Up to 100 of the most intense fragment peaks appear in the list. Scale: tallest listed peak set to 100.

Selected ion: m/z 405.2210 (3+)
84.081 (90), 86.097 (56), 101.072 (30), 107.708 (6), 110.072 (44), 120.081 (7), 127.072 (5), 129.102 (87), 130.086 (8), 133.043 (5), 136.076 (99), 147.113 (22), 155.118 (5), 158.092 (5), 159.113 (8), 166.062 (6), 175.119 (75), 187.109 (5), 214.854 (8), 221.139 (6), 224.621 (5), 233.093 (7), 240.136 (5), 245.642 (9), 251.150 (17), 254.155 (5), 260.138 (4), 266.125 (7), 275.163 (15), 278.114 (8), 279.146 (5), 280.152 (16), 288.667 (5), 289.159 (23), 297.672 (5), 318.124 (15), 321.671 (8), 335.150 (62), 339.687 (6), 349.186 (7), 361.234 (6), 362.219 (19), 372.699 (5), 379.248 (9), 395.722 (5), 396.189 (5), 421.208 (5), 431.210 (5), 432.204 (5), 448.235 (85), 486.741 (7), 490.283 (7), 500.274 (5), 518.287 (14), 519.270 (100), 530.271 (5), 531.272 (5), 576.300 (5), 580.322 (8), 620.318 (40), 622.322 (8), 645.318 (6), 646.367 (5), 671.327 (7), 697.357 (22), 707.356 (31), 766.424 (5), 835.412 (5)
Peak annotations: 84.081 = immonium K-17, 86.097 = immonium L/I, 101.072 = immonium Q, 110.072 = immonium H, 133.043 = immonium C(cam), 158.092 = y1-17, 175.119 = y1, 224.621 = y3^2, 245.642 = b4-17^2, 251.150 = int. IH, 254.155 = b4^2, 260.138 = y4^2, 266.125 = int. HQ, 288.667 = b5-18^2, 289.159 = b5-17^2, 297.672 = b5^2, 318.124 = y2-17, 335.150 = y2, 339.687 = b6-17^2, 361.234 = b3-18, 362.219 = b3-17, 379.248 = b3, 431.210 = y3-17, 448.235 = y3, 486.741 = y8^2, 490.283 = b4-17, 519.270 = y4, 620.318 = y5, 707.356 = y6, 766.424 = b7, 835.412 = y7
Assignment: KIHQSTAIC[Carbamidomethyl]R [almost certain, 99%]
Mods: carbamidomethylation on C9 | Error: +1.2 ppm | Bonds covered: 8 of 9 | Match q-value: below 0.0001 | Measured neutral mass: 1212.641 Da | Residues the ladder does not order: K1-I2

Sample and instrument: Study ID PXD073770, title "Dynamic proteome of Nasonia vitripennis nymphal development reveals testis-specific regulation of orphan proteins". Taxonomy: Nasonia vitripennis. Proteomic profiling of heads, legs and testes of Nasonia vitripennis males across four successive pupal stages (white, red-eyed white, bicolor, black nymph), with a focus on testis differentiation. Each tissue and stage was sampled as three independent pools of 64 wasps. Cleaved with trypsin. MS/MS acquired on Q Exactive HF.